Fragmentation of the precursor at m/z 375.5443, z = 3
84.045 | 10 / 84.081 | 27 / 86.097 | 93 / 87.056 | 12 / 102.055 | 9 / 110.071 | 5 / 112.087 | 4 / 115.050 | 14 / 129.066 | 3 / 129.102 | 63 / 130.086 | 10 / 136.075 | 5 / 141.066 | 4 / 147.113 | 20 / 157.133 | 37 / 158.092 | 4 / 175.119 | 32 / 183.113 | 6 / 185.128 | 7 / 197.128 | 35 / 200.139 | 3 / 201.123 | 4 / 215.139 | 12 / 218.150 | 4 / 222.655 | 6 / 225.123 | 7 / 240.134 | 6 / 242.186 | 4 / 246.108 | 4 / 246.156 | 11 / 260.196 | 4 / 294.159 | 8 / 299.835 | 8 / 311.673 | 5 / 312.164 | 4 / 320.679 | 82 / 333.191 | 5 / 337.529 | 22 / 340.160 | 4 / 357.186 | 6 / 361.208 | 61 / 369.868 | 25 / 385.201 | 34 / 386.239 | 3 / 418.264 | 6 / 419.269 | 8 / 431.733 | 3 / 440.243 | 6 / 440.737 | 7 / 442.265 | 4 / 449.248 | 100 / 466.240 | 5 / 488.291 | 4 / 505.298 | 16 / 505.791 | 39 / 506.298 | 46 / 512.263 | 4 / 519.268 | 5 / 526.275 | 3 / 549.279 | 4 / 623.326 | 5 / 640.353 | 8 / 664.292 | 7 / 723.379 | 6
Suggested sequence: [Carbamyl]-ALKEPPRDR
Confidence: 75%
Measured neutral mass: 1123.611 Da
Peak assignments: y7++ at 449.248; immonium L/I at 86.097; y5++ at 320.679; y8++ at 505.791; y6++ at 385.201; y1 at 175.119; immonium K-NH3 at 84.081; p-NH3+++ at 369.868; y8+++ at 337.529; b1 at 115.050; a1 at 87.056; immonium E-H2O at 84.045; immonium E at 102.055; y7+++ at 299.835; y5 at 640.353; y7-NH3++ at 440.737; y7-H2O++ at 440.243; y5-NH3 at 623.326; PPRD internal at 466.240; y5-H2O++ at 311.673; y5-NH3++ at 312.164; immonium R-NH3 at 112.087; LK internal at 242.186; y1-NH3 at 158.092; a2 at 200.139; y4-NH3 at 526.275

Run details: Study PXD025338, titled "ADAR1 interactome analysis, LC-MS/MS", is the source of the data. The origin of the sample is Homo sapiens. The study examines how the E3 ubiquitin ligase SMURF2 regulates the RNA editing enzyme ADAR1p110 and its protein-protein interactions. Tagged ADAR1p110 or MYC-tagged proteins were immunoprecipitated from transduced HEK-293T cells and the co-purified proteins were identified by LC-MS/MS. The sample: strain: HEK-293T; material: cells. The proteins were cleaved with trypsin. Instrument and fragmentation method: Q Exactive, HCD.